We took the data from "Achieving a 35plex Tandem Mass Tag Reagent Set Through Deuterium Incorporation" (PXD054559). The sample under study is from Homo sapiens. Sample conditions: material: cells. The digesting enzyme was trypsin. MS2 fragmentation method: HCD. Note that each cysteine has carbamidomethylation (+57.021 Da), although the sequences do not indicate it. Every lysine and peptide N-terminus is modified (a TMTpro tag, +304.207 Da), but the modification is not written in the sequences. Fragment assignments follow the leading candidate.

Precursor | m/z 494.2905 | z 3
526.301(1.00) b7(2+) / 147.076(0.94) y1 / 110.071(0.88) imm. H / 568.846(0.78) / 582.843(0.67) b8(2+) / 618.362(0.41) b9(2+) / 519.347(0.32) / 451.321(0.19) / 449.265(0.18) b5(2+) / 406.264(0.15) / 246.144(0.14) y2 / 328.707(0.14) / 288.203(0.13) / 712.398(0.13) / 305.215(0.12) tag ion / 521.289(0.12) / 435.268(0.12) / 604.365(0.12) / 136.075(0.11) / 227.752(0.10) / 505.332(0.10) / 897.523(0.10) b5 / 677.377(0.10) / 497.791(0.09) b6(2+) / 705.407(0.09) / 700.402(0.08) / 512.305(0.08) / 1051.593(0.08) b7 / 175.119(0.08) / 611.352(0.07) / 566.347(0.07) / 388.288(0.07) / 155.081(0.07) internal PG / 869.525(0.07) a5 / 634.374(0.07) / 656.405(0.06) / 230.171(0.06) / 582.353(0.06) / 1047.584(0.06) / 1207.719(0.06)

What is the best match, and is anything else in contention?
RHEGLPGLAVQ
P(correct): 0.99

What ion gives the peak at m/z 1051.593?
m/z 1051.593 is assigned as b7, that is, the first 7 residues (RHEGLPG), charge 1+.

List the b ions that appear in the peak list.
b5, b6, b7, b8 and b9.

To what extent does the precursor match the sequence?
The calculated m/z equals 494.2900; accordingly, the error equals +1.0 ppm.

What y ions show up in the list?
y1 and y2.